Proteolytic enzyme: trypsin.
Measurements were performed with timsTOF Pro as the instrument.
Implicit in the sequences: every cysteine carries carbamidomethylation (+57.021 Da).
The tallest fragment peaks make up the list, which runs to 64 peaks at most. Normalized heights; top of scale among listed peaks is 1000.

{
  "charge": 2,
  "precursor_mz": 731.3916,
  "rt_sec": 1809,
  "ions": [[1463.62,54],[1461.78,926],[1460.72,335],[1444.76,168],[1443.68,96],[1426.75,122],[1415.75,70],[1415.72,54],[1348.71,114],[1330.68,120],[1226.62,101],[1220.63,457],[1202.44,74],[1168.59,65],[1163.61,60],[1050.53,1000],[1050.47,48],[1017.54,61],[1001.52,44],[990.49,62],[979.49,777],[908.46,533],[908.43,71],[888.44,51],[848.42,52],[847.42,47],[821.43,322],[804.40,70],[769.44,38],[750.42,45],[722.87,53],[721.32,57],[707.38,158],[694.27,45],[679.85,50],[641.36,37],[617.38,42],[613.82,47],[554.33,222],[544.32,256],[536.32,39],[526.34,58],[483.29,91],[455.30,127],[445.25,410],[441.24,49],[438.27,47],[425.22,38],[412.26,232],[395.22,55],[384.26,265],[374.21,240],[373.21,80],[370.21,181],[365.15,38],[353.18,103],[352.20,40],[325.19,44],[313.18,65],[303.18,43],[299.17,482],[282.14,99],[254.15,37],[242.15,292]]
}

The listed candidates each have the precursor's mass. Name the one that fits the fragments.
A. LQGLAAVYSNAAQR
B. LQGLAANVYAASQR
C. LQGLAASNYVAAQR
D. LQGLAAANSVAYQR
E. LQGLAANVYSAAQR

C, peptide LQGLAASNYVAAQR. Matches among the b and y ions: 15 for A, 13 for B, 18 for C, 12 for D and 15 for E.

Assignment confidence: firm
Marked peaks: 242.15 is b2+, 282.14 is b3-NH3+, 299.17 is b3+, 303.18 is y2+, 313.18 is GLAA internal, 365.15 is SNY internal, 370.21 is QGLA internal, 374.21 is y3+, 384.26 is a4+, 395.22 is b4-NH3+, 412.26 is b4+, 445.25 is y4+, 455.30 is a5+, 483.29 is b5+, 536.32 is b6-H2O+, 544.32 is y5+, 554.33 is b6+, 641.36 is b7+, 707.38 is y6+, 804.40 is y7-NH3+, 821.43 is y7+, 908.46 is y8+, 979.49 is y9+, 1017.54 is b10+, 1050.53 is y10+, 1163.61 is y11+, 1220.63 is y12+, 1330.68 is y13-H2O+, 1461.78 is precursor+